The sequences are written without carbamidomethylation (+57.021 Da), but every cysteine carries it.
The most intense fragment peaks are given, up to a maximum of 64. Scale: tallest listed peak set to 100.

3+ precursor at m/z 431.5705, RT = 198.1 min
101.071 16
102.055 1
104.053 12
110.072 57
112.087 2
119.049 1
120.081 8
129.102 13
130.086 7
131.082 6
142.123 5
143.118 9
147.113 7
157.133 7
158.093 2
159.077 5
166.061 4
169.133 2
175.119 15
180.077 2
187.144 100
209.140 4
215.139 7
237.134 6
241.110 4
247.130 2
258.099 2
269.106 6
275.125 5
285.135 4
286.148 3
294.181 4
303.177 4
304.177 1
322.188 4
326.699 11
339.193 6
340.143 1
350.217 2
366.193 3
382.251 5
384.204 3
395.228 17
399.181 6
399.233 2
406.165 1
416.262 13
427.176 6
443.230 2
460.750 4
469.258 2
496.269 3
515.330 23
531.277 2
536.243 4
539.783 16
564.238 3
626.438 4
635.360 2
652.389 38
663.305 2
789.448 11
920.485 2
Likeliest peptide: TLSAMHHVLQR (confident)
Modified residues: none
Theoretical neutral mass: 1291.6819 Da
Precursor mass error: +6.0 ppm
Explained intensity: 76%
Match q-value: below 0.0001
Species: Felis catus
Measured neutral mass: 1291.690 Da
Residues whose order the peaks leave open: T1-L2
What each peak is:
101.071 16 immonium Q
102.055 1 ?
104.053 12 immonium M
110.072 57 immonium H
112.087 2 immonium R-NH3
119.049 1 ?
120.081 8 ?
129.102 13 ?
130.086 7 ?
131.082 6 internal-SA-CO
142.123 5 ?
143.118 9 ?
147.113 7 ?
157.133 7 ?
158.093 2 y1-NH3
159.077 5 internal-SA
166.061 4 ?
169.133 2 ?
175.119 15 y1
180.077 2 ?
187.144 100 a2
209.140 4 internal-HV-CO
215.139 7 b2
237.134 6 internal-HV
241.110 4 internal-MH-CO
247.130 2 internal-HH-CO
258.099 2 ?
269.106 6 internal-MH
275.125 5 internal-HH
285.135 4 ?
286.148 3 y2-NH3
294.181 4 ?
303.177 4 y2
304.177 1 ?
322.188 4 ?
326.699 11 y5^2
339.193 6 ?
340.143 1 internal-AMH
350.217 2 internal-HVL
366.193 3 ?
382.251 5 ?
384.204 3 ?
395.228 17 y6^2
399.181 6 ?
399.233 2 y3-NH3
406.165 1 internal-MHH
416.262 13 y3
427.176 6 internal-SAMH
443.230 2 ?
460.750 4 y7^2
469.258 2 ?
496.269 3 y8^2
515.330 23 y4
531.277 2 ?
536.243 4 ?
539.783 16 y9^2
564.238 3 ?
626.438 4 ?
635.360 2 y5-NH3
652.389 38 y5
663.305 2 ?
789.448 11 y6
920.485 2 y7

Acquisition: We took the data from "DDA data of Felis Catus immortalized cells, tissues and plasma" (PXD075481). Sample origin: Felis catus. Experimental condition: material: brain tissue; health: healthy. Proteins were cut into peptides with trypsin. How were the spectra acquired? On Q Exactive HF, using HCD.